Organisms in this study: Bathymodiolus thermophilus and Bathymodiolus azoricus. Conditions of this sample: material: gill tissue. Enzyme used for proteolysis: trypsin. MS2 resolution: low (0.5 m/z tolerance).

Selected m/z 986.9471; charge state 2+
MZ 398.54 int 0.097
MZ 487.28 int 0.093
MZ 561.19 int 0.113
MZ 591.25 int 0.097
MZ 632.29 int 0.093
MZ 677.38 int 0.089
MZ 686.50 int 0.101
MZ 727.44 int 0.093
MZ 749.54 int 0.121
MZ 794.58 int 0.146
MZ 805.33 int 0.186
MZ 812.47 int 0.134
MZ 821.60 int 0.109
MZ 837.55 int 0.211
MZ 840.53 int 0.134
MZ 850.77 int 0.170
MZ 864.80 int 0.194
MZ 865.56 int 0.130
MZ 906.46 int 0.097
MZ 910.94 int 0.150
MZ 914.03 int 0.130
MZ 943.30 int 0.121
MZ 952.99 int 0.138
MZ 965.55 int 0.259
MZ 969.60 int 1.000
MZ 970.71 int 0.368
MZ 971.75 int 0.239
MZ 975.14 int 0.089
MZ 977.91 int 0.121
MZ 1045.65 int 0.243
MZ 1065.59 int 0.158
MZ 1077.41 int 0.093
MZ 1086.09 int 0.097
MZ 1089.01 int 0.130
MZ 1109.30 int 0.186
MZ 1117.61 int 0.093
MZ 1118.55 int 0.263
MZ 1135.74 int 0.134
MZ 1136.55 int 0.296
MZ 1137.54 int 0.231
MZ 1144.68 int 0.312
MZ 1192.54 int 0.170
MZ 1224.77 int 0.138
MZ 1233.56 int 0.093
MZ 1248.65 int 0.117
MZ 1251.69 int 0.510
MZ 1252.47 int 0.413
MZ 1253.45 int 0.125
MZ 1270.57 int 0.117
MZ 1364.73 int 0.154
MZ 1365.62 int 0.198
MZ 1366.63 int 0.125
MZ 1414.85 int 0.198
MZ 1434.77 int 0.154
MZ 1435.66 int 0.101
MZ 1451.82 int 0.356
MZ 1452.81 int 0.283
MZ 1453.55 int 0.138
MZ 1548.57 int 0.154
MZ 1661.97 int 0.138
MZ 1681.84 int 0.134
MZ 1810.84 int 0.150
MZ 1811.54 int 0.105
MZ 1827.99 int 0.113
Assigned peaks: y6 = 749.54, y8 +TD = 965.55, y10 +GN = 1136.55, y11 +D = 1251.69, y12 +L = 1364.73, y13 +S = 1451.82, y15^2+ +TF = 850.77, b8 = 837.55, b12 = 1224.77, y10-18 = 1118.55, y11-18 = 1233.56, y15-18 = 1681.84, b6-18 = 591.25, b14-18 or y13-17 = 1434.77, precursor-18^2+ = 977.91, y10 M+1 = 1137.54
Sequence: DGTTFSLDGNTDNNNLFK
Confidence: 99%
Mods: none | Formula: C83H125N23O33 | Calculated mass: 1971.8810 Da | Error: -0.7 ppm | Matched intensity: 29% | Bonds covered: 7 of 17